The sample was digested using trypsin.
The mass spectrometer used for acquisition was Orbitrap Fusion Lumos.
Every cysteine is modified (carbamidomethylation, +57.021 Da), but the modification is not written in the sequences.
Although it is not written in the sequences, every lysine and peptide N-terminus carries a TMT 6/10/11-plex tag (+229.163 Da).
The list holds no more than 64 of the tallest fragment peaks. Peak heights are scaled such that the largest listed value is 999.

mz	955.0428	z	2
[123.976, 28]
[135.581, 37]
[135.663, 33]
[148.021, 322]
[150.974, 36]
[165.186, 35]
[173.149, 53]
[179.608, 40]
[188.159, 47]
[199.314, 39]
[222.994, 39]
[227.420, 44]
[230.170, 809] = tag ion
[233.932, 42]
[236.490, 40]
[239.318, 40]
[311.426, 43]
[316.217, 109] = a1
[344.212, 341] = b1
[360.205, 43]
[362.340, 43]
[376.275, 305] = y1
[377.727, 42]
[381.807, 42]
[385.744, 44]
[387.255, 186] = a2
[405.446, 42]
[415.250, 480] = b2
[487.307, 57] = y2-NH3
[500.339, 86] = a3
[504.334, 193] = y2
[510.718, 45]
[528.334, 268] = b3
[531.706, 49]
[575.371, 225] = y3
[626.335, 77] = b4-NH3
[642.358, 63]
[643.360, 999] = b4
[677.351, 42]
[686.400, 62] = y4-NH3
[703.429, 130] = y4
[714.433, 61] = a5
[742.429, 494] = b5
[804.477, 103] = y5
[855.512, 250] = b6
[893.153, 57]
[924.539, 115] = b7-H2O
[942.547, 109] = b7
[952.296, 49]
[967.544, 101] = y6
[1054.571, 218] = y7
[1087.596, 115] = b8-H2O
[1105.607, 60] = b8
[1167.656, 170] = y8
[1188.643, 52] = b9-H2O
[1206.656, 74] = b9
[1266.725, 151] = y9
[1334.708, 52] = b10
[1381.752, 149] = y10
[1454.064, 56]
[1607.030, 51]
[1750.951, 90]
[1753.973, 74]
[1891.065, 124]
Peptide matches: {"NAIDVLSYTQAQK": "confident, 99%"}
Modifications: only the fixed ones | Formula: C79[13C]8H143N19[15N]2O26 | Theoretical neutral mass: 1908.0722 Da | Mass error: -0.6 ppm | Explained intensity: 78% | Neutral mass: 1908.071 Da | Stretches of unproven order: none